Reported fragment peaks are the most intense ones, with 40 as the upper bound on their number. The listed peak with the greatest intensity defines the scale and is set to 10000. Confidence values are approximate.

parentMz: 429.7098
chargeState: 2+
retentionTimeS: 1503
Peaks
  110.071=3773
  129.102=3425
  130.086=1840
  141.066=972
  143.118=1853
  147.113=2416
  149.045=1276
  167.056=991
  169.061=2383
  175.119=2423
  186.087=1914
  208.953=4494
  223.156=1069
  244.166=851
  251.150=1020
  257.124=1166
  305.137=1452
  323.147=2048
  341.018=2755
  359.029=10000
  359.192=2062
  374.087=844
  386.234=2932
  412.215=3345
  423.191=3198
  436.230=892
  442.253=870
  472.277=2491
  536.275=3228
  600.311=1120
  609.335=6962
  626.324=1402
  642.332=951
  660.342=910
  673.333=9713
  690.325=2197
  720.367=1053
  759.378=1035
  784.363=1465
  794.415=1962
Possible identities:
* GQHIM(+15.99)EK (0.98)
Formula: C35H59N11O12S
Precursor mass error: -1.7 ppm
Neutral mass: 857.405 Da
Fragment matches: 673.33 [y5], 609.34 [y5-CH4SO], 110.07 [Imm-H], 129.10 [y1-H2O], 536.28 [y4], 423.19 [y3], 472.28 [y4-CH4SO], 147.11 [y1], 169.06 [b2-NH3], 359.19 [y3-CH4SO], 323.15 [b3], 186.09 [b2], 130.09 [y1-NH3], 784.36 [y6-NH3], 305.14 [b3-H2O], 436.23 [b4]

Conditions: The peptides come from proteins digested with trypsin. Spectra from Orbitrap Exploris 480.